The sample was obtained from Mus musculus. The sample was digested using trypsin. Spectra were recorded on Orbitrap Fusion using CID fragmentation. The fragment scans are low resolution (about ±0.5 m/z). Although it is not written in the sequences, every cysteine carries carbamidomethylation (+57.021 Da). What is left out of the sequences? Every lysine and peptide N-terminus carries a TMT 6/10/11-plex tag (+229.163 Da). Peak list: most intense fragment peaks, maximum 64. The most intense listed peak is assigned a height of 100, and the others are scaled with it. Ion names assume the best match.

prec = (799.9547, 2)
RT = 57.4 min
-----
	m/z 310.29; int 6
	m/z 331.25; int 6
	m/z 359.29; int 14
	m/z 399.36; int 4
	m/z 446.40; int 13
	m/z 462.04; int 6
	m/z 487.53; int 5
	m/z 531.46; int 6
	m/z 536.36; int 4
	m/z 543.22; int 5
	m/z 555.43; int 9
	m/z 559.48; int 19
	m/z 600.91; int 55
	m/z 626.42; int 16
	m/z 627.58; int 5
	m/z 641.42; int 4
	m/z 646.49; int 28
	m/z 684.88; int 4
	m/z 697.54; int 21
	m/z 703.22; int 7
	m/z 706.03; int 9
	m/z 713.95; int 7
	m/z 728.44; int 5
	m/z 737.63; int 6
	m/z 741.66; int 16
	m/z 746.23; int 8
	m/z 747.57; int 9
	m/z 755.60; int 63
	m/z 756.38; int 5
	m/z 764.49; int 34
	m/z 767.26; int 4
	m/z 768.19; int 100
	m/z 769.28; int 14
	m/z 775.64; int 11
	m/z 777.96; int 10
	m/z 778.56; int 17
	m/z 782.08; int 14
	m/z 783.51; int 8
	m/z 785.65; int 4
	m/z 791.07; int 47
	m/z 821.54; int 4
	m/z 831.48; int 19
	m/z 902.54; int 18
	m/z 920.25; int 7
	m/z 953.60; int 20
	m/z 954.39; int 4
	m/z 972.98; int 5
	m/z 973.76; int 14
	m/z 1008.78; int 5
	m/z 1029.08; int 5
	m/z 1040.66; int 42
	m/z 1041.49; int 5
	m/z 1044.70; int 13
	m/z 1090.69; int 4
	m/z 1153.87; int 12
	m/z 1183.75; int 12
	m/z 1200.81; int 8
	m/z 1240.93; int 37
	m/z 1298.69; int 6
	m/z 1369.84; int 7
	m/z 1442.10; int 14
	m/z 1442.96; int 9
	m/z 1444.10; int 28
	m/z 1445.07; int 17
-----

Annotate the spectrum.
399.36 y4, 555.43 y5, 626.42 y6, 697.54 y7, 768.19 y8, 953.60 y10, 1040.66 y11, 1153.87 y12, 1240.93 y13, 359.29 b1, 446.40 b2, 559.48 b3, 646.49 b4, 831.48 b6, 902.54 b7, 973.76 b8, 1044.70 b9, 1200.81 b10, 600.91 b10^2, 706.03 b12^2, 755.60 b13^2, 1183.75 b10-17, 331.25 a1, 531.46 a3, 791.07 prec-18^2, 627.58 y6 iso1, 769.28 y8 iso1, 1041.49 y11 iso1

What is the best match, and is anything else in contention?
1. ESLSGQAAARPLVA, almost certain, 99%

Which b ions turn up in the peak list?
b1, b2, b3, b4, b6, b7, b8, b9, b10, b12 and b13.

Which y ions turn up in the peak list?
y4, y5, y6, y7, y8, y10, y11, y12 and y13.

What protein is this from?
Cytochrome b-c1 complex subunit Rieske, mitochondrial (Uqcrfs1, Q9CR68), residues 53 to 66.